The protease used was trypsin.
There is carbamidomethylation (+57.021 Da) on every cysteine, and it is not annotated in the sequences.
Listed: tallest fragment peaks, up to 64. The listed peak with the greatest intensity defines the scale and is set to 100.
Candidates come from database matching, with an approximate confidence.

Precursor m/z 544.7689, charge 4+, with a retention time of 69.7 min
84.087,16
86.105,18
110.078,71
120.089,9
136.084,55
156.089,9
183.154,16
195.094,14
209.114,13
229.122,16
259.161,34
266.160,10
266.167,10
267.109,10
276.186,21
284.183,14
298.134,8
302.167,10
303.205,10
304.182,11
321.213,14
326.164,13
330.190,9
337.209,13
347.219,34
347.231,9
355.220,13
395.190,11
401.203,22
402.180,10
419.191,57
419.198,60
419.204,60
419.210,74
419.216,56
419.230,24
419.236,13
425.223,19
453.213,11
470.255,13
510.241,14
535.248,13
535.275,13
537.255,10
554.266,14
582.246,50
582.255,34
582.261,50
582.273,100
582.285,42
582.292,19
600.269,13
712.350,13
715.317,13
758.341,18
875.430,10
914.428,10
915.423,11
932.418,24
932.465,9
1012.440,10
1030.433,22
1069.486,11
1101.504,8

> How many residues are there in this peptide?
18 residues in total.

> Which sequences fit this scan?
RFDYPIDSLHGYEIDAHK
Probability correct: 0.99

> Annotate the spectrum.
| m/z | ion |
|---|---|
| 266.160 | y2-H2O |
| 276.186 | a2 |
| 284.183 | y2 |
| 304.182 | b2 |
| 355.220 | y3 |
| 401.203 | b3-H2O |
| 402.180 | b3-NH3 |
| 419.204 | b3 |
| 453.213 | y4-NH3 |
| 535.248 | y9++ |
| 554.266 | b9++ |
| 582.261 | b4 |
| 712.350 | y6 |
| 875.430 | y7 |
| 914.428 | y8-H2O |
| 915.423 | y8-NH3 |
| 932.465 | y8 |
| 1069.486 | y9 |

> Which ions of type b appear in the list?
b2, b3, b4 and b9.

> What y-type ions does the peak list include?
y2, y3, y6, y7, y8 and y9.